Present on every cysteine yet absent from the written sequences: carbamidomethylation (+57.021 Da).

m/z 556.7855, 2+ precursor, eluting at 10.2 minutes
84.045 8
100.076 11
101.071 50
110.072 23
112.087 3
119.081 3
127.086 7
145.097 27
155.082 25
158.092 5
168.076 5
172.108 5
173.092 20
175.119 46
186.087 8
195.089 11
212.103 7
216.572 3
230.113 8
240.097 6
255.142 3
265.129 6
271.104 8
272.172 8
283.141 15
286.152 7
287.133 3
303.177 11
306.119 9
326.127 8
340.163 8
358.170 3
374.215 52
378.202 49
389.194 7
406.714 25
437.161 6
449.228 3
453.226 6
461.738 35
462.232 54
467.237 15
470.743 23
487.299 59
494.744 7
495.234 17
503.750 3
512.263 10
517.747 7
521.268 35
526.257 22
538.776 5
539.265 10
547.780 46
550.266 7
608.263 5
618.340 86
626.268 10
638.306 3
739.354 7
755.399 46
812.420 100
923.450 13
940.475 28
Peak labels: y1 175.12, y2 303.18, y3 374.22, y4 487.30, y5 618.34, y6 755.40, y6 2+ 378.20, y7 812.42, y7 2+ 406.71, y8 940.48, y8 2+ 470.74, y9 2+ 521.27, b2 173.09, b4 358.17, b5 495.23, b6 626.27, b7 739.35, y1-NH3 158.09, y2-NH3 286.15, y8-NH3 923.45, y8-NH3 2+ 462.23, y9-H2O 2+ 512.26, b2-H2O 155.08, b3-H2O 283.14, b4-H2O 340.16, b6-H2O 608.26, a2 145.10, a5 467.24, prec-H2O 2+ 547.78, int(QG) 186.09, int(GH) 195.09, int(TQ-H2O) 212.10, int(TQ) 230.11, int(TQG) 287.13, int(GHM) 326.13, int(HMIA) 453.23, Q-NH3 immonium 84.05, Q immonium 101.07, H immonium 110.07, R-NH3 immonium 112.09
Interpretation: ATQGHMIAQR
Confidence: confident, 99%
Competing matches: none found
Calculated monoisotopic mass: 1111.5557 Da
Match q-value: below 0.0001
Measured neutral mass: 1111.556 Da
Order not fixed by the main ion series: none

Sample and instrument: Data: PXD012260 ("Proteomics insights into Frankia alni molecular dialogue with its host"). Source species: Frankia alni ACN14a. Sample conditions: strain: ACN14a. Proteins were proteolysed with trypsin. The mass spectrometer was Q Exactive.